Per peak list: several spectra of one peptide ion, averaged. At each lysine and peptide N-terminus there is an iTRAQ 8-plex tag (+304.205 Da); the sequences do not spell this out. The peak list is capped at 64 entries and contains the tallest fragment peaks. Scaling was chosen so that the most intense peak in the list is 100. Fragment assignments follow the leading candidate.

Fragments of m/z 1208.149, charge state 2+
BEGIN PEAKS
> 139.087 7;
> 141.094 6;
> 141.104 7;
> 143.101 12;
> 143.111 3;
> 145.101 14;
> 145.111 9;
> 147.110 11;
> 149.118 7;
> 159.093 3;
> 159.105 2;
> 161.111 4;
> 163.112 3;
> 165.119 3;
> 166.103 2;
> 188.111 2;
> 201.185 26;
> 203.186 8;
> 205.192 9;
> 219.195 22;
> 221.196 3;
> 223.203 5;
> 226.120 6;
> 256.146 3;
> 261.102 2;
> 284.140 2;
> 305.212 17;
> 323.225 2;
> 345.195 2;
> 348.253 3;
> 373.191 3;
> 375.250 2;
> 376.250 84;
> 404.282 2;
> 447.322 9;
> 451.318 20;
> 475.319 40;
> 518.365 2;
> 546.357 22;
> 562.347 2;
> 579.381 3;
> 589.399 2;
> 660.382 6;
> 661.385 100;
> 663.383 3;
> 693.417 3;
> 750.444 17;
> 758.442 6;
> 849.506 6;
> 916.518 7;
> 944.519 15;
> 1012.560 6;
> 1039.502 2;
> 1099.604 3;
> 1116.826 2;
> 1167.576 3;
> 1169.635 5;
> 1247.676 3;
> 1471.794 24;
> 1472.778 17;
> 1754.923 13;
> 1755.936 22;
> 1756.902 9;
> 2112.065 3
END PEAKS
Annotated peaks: Imm-W = 159.093, internal-PGA = 226.120, internal-PW-CO = 256.146, internal-PW = 284.140, cleaved tag = 305.212, a1 = 348.253, internal-PGAF = 373.191, b1 = 376.250, a2 = 447.322, y1 = 451.318, b2 = 475.319, a3 = 518.365, b3 = 546.357, y2-NH3 = 562.347, y2 = 579.381, b4 = 661.385, y3 = 693.417, y4 = 750.444, b5 = 758.442, y5 = 849.506, a6 = 916.518, b6 = 944.519, y6 = 1012.560, y7 = 1099.604, b9 = 1169.635, y11 = 1471.794, y11 iso1 = 1472.778, y13 = 1754.923, y13 iso1 = 1755.936
What it could be:
- AVADPWPGAFSYVGNQK | 0.99
Molecular formula: C98[13C]14H167N27[15N]2O30 | Monoisotopic mass: 2414.2844 Da | Cleavages seen: 14 of 16 | Source protein: Bifunctional polymyxin resistance protein ArnA (arnA, P77398) | Species: Escherichia coli | Stretches of unproven order: P7-A9

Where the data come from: The sample comes from Escherichia coli. The peptide ions were fragmented by HCD.